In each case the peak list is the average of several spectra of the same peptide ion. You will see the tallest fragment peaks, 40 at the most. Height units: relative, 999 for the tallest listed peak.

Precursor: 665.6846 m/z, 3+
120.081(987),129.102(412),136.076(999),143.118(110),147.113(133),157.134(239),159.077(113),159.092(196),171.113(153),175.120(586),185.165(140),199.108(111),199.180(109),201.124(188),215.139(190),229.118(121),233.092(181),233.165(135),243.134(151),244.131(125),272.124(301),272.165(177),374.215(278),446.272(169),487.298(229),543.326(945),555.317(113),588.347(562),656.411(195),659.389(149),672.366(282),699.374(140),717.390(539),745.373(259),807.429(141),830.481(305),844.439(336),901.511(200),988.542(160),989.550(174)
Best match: KSTAES[Formyl]IVYSALETLAQR (45%); or KS[Formyl]TAESIVYSALETLAQR (30%); or KST[Formyl]AESIVYSALETLAQR (15%)
The doubt is over which residue is modified.
Protein: Small ribosomal subunit protein uS7 (rpsG, P02359)
Assigned peaks (best match): 136.076 = Y immonium, 159.077 = internal SA, 175.120 = y_1, 199.108 = b_2-NH3, 201.124 = internal S[Formyl]I-CO, 215.139 = internal TL, 229.118 = internal S[Formyl]I, 243.134 = internal LE, 272.165 = internal SAL, 374.215 = y_3, 487.298 = y_4, 588.347 = y_5, 699.374 = y_6-H2O, 717.390 = y_6, 745.373 = b_7, 830.481 = y_7, 844.439 = b_8, 901.511 = y_8, 988.542 = y_9, 989.550 = y_9 isotope

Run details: The specimen is from Escherichia coli. Peptides were fragmented with HCD.